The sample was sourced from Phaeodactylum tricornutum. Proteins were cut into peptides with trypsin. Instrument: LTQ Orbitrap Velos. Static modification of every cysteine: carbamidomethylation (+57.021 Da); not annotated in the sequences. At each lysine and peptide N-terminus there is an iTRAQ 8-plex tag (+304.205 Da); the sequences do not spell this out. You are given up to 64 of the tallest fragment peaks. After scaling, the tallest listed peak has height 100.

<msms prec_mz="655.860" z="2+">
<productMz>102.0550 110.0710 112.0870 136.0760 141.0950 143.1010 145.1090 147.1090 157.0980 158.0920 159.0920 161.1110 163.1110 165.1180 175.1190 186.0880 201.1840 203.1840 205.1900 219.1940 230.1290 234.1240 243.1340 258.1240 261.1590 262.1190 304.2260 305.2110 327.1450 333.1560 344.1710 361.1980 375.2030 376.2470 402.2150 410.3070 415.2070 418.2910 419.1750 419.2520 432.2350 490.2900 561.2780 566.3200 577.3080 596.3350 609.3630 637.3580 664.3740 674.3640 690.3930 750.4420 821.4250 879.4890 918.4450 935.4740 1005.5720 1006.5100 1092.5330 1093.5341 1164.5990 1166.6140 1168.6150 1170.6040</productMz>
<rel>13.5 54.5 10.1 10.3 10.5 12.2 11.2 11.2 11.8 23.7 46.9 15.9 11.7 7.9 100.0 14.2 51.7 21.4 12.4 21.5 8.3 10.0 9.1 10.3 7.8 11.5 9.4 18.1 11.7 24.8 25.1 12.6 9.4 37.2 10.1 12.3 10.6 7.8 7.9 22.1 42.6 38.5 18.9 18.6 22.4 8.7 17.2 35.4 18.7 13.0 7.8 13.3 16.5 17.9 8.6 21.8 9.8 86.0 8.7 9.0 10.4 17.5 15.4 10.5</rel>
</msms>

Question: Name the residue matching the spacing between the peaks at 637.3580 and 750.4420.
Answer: The gap equals 113.0840 and corresponds to leucine or isoleucine (L/I), which has a residue mass of 113.0841.

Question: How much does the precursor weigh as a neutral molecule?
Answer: It comes to 1309.705 Da, via (m/z − 1.00728) × 2.

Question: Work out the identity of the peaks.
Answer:
175.1190	y1 +R
361.1980	y2 +W
432.2350	y3 +A
561.2780	y4 +E
674.3640	y5 +L
821.4250	y6 +F
935.4740	y7 +N
376.2470	b1 +A
490.2900	b2 +N
637.3580	b3 +F
750.4420	b4 +L
879.4890	b5 +E
158.0920	y1-NH3
344.1710	y2-NH3
415.2070	y3-NH3
402.2150	y6-H2O 2+
918.4450	y7-NH3
609.3630	a3
230.1290	AW-CO internal
234.1240	NF-CO internal
243.1340	LE internal
258.1240	AW internal
261.1590	FL internal
262.1190	NF internal
375.2030	NFL internal
102.0550	imm. E
112.0870	imm. R-NH3
159.0920	imm. W
305.2110	tag ion

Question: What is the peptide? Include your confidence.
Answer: ANFLEAWR
P(correct): 0.99

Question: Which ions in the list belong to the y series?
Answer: y1, y2, y3, y4, y5, y6 and y7.

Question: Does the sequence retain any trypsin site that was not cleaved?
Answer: Zero.

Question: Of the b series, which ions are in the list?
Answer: b1, b2, b3, b4 and b5.